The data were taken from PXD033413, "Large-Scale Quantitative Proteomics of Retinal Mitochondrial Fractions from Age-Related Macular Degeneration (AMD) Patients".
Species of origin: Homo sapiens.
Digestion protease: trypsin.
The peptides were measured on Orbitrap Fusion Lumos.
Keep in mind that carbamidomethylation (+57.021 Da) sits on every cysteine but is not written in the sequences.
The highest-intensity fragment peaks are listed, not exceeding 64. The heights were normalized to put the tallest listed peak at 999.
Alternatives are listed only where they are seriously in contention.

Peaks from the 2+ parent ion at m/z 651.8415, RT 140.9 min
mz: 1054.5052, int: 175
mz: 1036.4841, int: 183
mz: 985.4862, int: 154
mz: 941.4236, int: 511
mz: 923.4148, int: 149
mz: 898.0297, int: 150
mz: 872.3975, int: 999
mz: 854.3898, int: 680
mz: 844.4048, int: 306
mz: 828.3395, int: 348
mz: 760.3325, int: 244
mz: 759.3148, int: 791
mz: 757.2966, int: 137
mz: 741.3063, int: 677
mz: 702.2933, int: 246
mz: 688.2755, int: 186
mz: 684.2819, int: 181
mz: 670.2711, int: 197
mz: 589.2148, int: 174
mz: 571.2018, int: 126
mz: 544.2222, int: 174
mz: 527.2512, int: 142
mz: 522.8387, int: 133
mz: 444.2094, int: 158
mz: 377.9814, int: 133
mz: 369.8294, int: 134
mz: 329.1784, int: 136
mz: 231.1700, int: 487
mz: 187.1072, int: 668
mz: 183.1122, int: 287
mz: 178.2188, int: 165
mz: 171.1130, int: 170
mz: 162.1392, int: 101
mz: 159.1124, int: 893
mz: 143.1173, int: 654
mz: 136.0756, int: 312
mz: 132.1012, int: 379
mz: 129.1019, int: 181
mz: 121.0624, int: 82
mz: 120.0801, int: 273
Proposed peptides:
* GLGTDEDAIISVL (99%)
PTMs: none | Elemental formula: C56H95N13O22 | Calculated mass: 1301.6715 Da | Intensity explained: 63% | Bonds covered: 9 of 12 | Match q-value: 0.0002 | Protein: Annexin A4 (ANXA4, P09525) | Position in protein: 29-41
Assigned peaks:
mz: 1054.5052, int: 175 b11-H2O
mz: 1036.4841, int: 183 ?
mz: 985.4862, int: 154 b10
mz: 941.4236, int: 511 ?
mz: 923.4148, int: 149 ?
mz: 898.0297, int: 150 ?
mz: 872.3975, int: 999 b9
mz: 854.3898, int: 680 b9-H2O
mz: 844.4048, int: 306 a9
mz: 828.3395, int: 348 ?
mz: 760.3325, int: 244 ?
mz: 759.3148, int: 791 b8
mz: 757.2966, int: 137 ?
mz: 741.3063, int: 677 b8-H2O
mz: 702.2933, int: 246 ?
mz: 688.2755, int: 186 b7
mz: 684.2819, int: 181 ?
mz: 670.2711, int: 197 b7-H2O
mz: 589.2148, int: 174 ?
mz: 571.2018, int: 126 ?
mz: 544.2222, int: 174 ?
mz: 527.2512, int: 142 ?
mz: 522.8387, int: 133 ?
mz: 444.2094, int: 158 b5
mz: 377.9814, int: 133 ?
mz: 369.8294, int: 134 ?
mz: 329.1784, int: 136 b4
mz: 231.1700, int: 487 y2
mz: 187.1072, int: 668 internal SV
mz: 183.1122, int: 287 ?
mz: 178.2188, int: 165 ?
mz: 171.1130, int: 170 b2
mz: 162.1392, int: 101 ?
mz: 159.1124, int: 893 internal SV-CO
mz: 143.1173, int: 654 a2
mz: 136.0756, int: 312 ?
mz: 132.1012, int: 379 y1
mz: 129.1019, int: 181 ?
mz: 121.0624, int: 82 ?
mz: 120.0801, int: 273 ?